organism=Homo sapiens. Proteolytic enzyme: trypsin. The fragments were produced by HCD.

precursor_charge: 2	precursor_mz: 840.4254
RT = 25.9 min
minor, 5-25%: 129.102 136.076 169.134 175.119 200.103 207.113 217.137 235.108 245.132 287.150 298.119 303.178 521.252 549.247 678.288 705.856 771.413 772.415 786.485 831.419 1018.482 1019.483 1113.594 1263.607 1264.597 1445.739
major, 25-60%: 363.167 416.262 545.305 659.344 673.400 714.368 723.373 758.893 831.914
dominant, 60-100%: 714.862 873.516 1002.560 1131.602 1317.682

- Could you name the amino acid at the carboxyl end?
  Arginine, i.e. R.

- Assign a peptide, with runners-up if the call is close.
  YAQWEESLKEIQR, 99%

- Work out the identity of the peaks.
  136.076  imm(Y)
175.119  y1
200.103  int. AQ
207.113  a2
235.108  b2
303.178  y2
363.167  b3
416.262  y3
521.252  a4
545.305  y4
549.247  b4
659.344  y10^2
673.400  y5
678.288  b5
714.368  y11-H2O^2
714.862  y11-NH3^2
723.373  y11^2
758.893  y12^2
786.485  y6
831.419  prec-H2O^2
831.914  prec-NH3^2
873.516  y7
1002.560  y8
1113.594  y9-H2O
1131.602  y9
1317.682  y10
1445.739  y11

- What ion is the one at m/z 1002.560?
  What appears at m/z 1002.560 is y8, namely the last 8 residues (ESLKEIQR), charge 1+.

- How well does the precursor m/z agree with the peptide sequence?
  Calc. m/z 840.4230, error +2.8 ppm.